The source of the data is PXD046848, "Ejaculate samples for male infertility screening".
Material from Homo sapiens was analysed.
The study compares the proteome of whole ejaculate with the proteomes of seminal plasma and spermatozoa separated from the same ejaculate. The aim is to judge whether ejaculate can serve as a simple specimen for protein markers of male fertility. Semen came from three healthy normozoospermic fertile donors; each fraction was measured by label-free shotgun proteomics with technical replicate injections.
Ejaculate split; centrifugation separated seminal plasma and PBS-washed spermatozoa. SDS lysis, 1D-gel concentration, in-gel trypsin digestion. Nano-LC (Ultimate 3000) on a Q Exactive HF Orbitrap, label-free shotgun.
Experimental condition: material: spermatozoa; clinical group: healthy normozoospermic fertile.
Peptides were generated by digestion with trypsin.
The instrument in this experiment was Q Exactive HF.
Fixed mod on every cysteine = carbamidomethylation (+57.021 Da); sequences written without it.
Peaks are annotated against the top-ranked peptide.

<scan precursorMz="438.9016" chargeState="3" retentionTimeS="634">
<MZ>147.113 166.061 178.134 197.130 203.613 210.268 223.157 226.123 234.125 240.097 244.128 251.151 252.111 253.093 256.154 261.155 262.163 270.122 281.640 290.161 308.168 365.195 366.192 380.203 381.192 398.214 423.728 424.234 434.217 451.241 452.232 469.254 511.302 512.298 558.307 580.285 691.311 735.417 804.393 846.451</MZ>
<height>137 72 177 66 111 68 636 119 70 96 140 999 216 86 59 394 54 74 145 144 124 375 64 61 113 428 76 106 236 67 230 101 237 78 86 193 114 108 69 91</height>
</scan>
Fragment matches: y1 147.113; y2 261.155; y3 398.214; y4 511.302; y4++ 256.154; y6 735.417; b2 251.151; b3 308.168; b4 365.195; b5 452.232; b6 580.285; b7 691.311; b8 804.393; y2-NH3 244.128; y3-H2O 380.203; y3-NH3 381.192; y7-NH3 846.451; y7-NH3++ 423.728; b3-H2O 290.161; b5-H2O 434.217; b6-H2O++ 281.640; a2 223.157; a5 424.234; internal-QQ(-nh3) 240.097; internal-HN 252.111
Top candidate: HLGGSQQ(-nh3)LLHNK
Probability: 0.70